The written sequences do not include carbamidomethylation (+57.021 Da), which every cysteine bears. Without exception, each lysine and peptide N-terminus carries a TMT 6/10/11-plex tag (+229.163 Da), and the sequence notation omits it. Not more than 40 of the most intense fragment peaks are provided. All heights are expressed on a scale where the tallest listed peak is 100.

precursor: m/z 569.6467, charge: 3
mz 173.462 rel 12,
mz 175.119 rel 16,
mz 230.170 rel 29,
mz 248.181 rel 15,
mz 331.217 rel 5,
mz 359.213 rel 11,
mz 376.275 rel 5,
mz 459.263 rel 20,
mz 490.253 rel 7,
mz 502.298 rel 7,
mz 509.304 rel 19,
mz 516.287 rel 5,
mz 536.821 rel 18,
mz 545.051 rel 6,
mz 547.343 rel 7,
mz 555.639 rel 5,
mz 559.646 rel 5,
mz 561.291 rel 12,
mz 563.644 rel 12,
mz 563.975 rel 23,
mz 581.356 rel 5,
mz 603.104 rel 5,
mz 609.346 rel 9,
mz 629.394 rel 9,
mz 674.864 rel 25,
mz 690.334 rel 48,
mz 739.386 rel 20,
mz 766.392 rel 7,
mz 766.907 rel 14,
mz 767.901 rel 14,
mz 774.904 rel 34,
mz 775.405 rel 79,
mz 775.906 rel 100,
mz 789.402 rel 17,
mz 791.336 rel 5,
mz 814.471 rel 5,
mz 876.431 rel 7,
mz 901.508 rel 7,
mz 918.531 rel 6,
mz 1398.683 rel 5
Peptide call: EMAEVSGQNKR
Estimated confidence: 99%
PTMs: only the fixed ones
Calculated mass: 1705.9187 Da
Precursor mass error: -0.3 ppm
Intensity explained: 43%
Backbone bonds with an ion: 7 of 10
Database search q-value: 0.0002
Neutral mass: 1705.918 Da
Fragment annotation:
- 175.119: y1+
- 230.170: cleaved tag
- 331.217: a1+
- 359.213: b1+
- 490.253: b2+
- 509.304: y7++
- 561.291: b3+
- 563.644: prec-H2O+++
- 563.975: prec-NH3+++
- 609.346: y9++
- 629.394: y3-NH3+
- 674.864: y10++
- 690.334: b4+
- 766.907: b10++
- 789.402: b5+
- 814.471: y5-NH3+
- 876.431: b6+
- 901.508: y6-NH3+
- 918.531: y6+

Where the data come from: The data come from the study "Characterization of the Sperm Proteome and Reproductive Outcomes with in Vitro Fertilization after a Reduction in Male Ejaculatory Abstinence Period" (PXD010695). This sample is of Homo sapiens origin. Sample conditions: material: sperm from semen; clinical group: normal. The protease used was trypsin. Spectra were acquired by HCD fragmentation; the instrument was Orbitrap Fusion.